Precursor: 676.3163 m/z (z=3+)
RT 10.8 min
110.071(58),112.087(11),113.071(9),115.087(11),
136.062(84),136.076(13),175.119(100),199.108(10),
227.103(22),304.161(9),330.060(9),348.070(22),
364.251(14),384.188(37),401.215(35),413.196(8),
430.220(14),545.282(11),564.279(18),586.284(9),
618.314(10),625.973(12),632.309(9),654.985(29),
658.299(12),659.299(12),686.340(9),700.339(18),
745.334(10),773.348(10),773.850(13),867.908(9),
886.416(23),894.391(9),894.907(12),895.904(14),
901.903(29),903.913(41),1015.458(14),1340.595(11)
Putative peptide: (+304.21)-SM(+15.99)MGEREGQHYPER (possible, 55%) / (+304.21)-SMM(+15.99)GEREGQHYPER (possible, 45%)
Neutral mass: 2025.927 Da
Annotation, assuming the first: 110.071 = imm. H; 112.087 = imm. R-NH3; 136.076 = imm. Y; 175.119 = y1; 199.108 = PE-CO internal; 227.103 = PE internal; 304.161 = y2; 364.251 = a1; 384.188 = y3-NH3; 401.215 = y3; 564.279 = y4; 586.284 = y9^2; 654.985 = precursor-CH4SO^3; 886.416 = y7; 1015.458 = y8; 1340.595 = y11-NH3

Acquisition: The sample material stems from Homo sapiens. Sample details: strain: LNCaP; material: nuclear lysate. The peptides come from proteins digested with trypsin. Instrument: Orbitrap Exploris 480; fragmentation: HCD.